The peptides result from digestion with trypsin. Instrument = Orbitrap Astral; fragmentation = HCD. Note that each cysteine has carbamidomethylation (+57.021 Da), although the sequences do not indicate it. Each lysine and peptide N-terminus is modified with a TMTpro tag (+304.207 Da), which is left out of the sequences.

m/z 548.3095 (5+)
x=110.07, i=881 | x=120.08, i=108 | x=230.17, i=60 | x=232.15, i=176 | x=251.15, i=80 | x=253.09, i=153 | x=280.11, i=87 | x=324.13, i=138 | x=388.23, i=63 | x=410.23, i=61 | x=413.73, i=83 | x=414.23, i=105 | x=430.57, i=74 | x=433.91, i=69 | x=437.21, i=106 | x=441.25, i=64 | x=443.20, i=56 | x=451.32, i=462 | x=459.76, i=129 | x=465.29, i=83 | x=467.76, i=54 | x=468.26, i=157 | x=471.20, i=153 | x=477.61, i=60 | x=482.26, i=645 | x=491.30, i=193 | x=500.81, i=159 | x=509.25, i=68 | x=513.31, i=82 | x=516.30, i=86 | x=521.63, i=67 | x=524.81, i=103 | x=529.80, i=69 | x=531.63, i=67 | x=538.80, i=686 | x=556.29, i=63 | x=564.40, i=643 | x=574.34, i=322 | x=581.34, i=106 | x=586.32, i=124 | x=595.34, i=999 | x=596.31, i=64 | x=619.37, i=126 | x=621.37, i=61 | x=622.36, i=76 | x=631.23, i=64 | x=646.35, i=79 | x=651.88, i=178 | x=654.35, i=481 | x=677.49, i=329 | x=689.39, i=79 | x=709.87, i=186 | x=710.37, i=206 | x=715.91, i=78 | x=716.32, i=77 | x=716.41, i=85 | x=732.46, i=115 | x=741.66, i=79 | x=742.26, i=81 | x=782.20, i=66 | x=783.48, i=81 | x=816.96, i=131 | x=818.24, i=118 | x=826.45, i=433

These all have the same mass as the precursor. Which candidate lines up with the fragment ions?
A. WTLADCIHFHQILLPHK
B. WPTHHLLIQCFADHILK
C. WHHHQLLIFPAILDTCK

B; WPTHHLLIQCFADHILK. Matched b and y ions: 2 for A, 17 for B and 2 for C.

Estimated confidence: confident
Ions assigned:
  595.34 b7++
  110.07 imm H
  538.80 b6++
  482.26 b5++
  564.40 y2
  654.35 y8++
  451.32 y1
  826.45 b4
  677.49 y3
  574.34 y7++
  710.37 y9-NH3++ M+1
  491.30 b1
  709.87 y9-NH3++
  651.88 b8++
  500.81 y6++
  253.09 DH internal
  471.20 FADH internal
  324.13 ADH internal
  120.08 imm F
  437.21 ADHI internal
  716.41 b9++ M+1
  413.73 b4++
  465.29 y5++
  251.15 HL internal
  689.39 b3
  715.91 b9++
  529.80 b6-H2O++
  477.61 b9+++